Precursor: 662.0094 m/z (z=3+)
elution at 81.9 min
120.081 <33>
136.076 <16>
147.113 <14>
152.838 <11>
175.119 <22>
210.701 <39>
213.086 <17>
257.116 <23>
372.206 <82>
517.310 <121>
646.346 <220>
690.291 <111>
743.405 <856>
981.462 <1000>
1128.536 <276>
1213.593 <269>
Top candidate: [Formyl]-DLDAGRLPDFLPETAAVR
Conf.: possible
Matched peaks: 175.119 y1; 517.310 y5; 646.346 y6; 743.405 y7; 372.206 y7 2+; 257.116 b2; 981.462 b9; 1128.536 b10; 213.086 PD internal; 120.081 imm(F)

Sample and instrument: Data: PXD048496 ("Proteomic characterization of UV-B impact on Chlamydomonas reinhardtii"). The specimen is from Chlamydomonas reinhardtii. Experimental condition: material: cells, membrane-enriched pellet; treatment: UV-B; time: 16 h; medium: High Salt Medium. Proteolysis: trypsin. Instrument of acquisition: Q Exactive HF.